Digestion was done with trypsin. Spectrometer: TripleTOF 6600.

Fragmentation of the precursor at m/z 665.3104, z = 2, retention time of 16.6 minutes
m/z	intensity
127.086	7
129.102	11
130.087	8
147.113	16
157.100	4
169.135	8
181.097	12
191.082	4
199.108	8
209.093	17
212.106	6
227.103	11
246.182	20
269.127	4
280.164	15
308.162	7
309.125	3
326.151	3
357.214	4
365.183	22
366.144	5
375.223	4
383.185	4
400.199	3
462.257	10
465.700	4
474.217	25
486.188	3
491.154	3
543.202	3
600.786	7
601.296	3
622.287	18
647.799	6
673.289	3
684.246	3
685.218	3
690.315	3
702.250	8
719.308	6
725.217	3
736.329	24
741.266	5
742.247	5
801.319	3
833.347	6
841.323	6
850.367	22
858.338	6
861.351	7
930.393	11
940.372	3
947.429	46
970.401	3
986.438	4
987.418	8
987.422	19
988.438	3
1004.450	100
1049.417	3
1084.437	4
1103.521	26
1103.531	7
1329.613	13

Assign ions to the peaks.
129.102 = y(1)-H2O, 130.087 = y(1)-NH3, 147.113 = y(1), 199.108 = a(2), 209.093 = b(2)-H2O, 227.103 = b(2), 246.182 = y(2), 269.127 = GPN internal, 308.162 = b(3)-H2O, 357.214 = y(3)-H2O, 365.183 = b(4)-H2O, 375.223 = y(3), 462.257 = y(4), 465.700 = y(8)-NH3^2, 474.217 = y(8)^2, 491.154 = NC[+57.0215]SE internal, 600.786 = y(11)^2, 622.287 = y(5), 690.315 = b(7)-H2O, 702.250 = PNNC[+57.0215]SE internal, 719.308 = y(6)-NH3, 736.329 = y(6), 833.347 = y(7)-NH3, 850.367 = y(7), 930.393 = y(8)-NH3, 947.429 = y(8), 986.438 = y(9)-H2O, 987.422 = y(9)-NH3, 1004.450 = y(9), 1084.437 = b(10), 1103.521 = y(10), 1329.613 = parent

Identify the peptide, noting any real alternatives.
EPVGPNNC[+57.0215]SEVK
Conf.: 99%
Also possible: none

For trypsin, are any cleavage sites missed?
No missed sites.